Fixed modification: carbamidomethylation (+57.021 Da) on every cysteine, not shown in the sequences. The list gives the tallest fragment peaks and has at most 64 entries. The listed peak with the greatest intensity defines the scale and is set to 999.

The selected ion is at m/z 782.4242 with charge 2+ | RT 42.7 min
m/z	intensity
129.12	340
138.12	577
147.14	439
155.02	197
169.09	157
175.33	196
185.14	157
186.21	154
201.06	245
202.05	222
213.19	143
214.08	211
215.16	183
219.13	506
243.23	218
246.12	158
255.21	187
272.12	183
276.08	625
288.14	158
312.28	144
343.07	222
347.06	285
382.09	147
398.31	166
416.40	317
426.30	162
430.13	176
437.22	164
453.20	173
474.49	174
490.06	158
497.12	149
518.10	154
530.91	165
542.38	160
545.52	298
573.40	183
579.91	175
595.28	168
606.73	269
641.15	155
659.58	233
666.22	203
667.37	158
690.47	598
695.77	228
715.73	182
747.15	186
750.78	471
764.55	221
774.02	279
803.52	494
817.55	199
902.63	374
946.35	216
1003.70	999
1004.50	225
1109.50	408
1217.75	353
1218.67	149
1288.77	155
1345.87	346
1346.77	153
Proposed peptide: AM(+15.99)GADVTVLSQSLKK (0.99)
Modifications: oxidation on M2; Cleavages seen: 9 of 14; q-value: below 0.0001; Observed mass: 1562.834 Da; Order not fixed by the main ion series: D5-V6, S10-K14
Matched peaks: y(1)-H2O 129.12, y(1) 147.14, b(2)-H2O 201.06, b(2) 219.13, b(3) 276.08, b(4) 347.06, y(6) 690.47, y(14)^2 747.15, y(7) 803.52, y(8) 902.63, y(9) 1003.70, y(9) M+1 1004.50, y(11) 1217.75, y(11) M+1 1218.67, y(12) 1288.77, y(13) 1345.87, y(13) M+1 1346.77

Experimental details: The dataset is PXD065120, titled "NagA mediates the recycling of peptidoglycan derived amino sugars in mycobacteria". The sample was prepared from Mycolicibacterium smegmatis. Enzyme used for proteolysis: trypsin. The instrument used was Orbitrap Fusion. Fragment tolerance: 0.5 m/z.